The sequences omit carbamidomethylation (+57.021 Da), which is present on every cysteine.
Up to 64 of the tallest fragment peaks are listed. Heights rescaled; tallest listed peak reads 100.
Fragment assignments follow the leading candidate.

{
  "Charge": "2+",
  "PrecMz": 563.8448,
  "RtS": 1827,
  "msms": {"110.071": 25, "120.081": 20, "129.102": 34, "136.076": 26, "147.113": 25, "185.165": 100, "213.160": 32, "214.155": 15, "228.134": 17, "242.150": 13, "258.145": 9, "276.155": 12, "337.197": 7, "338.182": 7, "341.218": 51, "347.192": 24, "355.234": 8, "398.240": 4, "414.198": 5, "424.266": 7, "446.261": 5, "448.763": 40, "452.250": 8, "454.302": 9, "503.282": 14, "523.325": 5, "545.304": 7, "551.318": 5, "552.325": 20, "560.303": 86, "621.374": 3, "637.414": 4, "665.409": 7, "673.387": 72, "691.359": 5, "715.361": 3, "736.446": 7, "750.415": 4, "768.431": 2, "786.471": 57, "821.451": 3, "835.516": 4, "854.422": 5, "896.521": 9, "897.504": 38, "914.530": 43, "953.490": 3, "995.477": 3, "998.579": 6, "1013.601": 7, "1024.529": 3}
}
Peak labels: 147.113 [y1]; 276.155 [y2]; 347.192 [y3]; 446.261 [y4]; 503.282 [y5]; 560.303 [y6]; 673.387 [y7]; 337.197 [y7 2+]; 786.471 [y8]; 914.530 [y9]; 1013.601 [y10]; 213.160 [b2]; 341.218 [b3]; 454.302 [b4]; 129.102 [y1-H2O]; 258.145 [y2-H2O]; 896.521 [y9-H2O]; 897.504 [y9-NH3]; 448.763 [y9-H2O 2+]; 185.165 [a2]; 214.155 [QL-CO internal]; 228.134 [VQ internal]; 242.150 [QL internal]; 355.234 [QLL internal]
Rank 1: LVQLLGGVAEK - 99%
PTMs: none; Elemental formula: C51H91N13O15; Precursor mass error: -0.6 ppm; Share of listed intensity explained: 79%; Backbone bonds with an ion: 10 of 10; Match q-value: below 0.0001; Species: Homo sapiens; Neutral mass: 1125.675 Da; Order not shown by the fragments: none

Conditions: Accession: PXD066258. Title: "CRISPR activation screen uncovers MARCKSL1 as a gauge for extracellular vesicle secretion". Organism(s): Homo sapiens. Digestion enzyme: trypsin. Fragmentation technique: HCD.